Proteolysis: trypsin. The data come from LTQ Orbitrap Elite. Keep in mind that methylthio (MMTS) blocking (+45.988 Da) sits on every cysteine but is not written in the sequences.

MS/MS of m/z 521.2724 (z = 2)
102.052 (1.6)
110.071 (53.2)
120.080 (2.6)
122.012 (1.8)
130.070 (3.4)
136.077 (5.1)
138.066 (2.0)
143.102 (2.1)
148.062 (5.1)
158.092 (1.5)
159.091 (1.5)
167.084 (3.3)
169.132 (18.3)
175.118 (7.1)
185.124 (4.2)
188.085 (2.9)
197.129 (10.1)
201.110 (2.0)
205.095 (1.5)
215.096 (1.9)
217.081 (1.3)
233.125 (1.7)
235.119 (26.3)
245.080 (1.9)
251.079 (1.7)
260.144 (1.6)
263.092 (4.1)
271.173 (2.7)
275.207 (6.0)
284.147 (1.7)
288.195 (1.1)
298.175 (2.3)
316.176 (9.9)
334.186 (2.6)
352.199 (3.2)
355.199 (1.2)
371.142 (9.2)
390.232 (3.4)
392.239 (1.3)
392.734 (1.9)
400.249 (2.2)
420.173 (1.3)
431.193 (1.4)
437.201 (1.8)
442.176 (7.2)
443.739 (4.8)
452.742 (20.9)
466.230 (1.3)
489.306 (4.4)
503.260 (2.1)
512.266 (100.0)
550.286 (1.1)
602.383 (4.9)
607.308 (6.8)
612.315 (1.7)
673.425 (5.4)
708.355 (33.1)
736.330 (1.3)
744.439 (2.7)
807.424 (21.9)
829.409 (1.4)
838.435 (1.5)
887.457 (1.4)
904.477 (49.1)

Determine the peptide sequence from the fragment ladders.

Given a precursor m/z of 521.2724 and a charge of 2+, the neutral mass equals 1040.530 Da.

The y series goes from the C-terminus, and its starting value is water plus a proton (19.018):
y1 175.118: +156.100 = R
y3 437.201: +262.083 = tentatively C(+45.99) + L/I, or D + F, or M + M, order unknown
y4 550.286: +113.085 = L/I
y5 607.308: +57.022 = G
y6 708.355: +101.047 = T
y7 807.424: +99.069 = V
y8 904.477: +97.053 = P
Last y ion to MH+: 137.06 = H

b ladder, read from the N-terminal end, beginning with a proton (1.007):
b2 235.119: +234.112 = tentatively A + Y, or F + S, or H + P, order unknown
b3 334.186: +99.067 = V

Combined: HPVTGL(262.083 Da)R. These steps give only the mass of each gap. L stands for leucine or isoleucine, which have the same mass.

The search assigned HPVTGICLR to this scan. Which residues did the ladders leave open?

C[+45.9877]L accounts for the 262.083 gap (calc. 262.081).
Total: 1040.526 Da calculated, 1040.530 Da from the precursor.

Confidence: 99%
Fragment ions: 512.27 (prec-H2O++) | 110.07 (immonium H) | 904.48 (y8) | 708.36 (y6) | 235.12 (b2) | 807.42 (y7) | 452.74 (y8++) | 169.13 (internal-PV-CO) | 197.13 (internal-PV) | 316.18 (b3-H2O) | 175.12 (y1) | 607.31 (y5) | 443.74 (y8-H2O++) | 334.19 (b3) | 298.18 (internal-PVT) | 437.20 (y3) | 158.09 (y1-NH3) | 887.46 (y8-NH3) | 420.17 (y3-NH3) | 736.33 (b7-H2O) | 355.20 (internal-PVTG) | 550.29 (y4)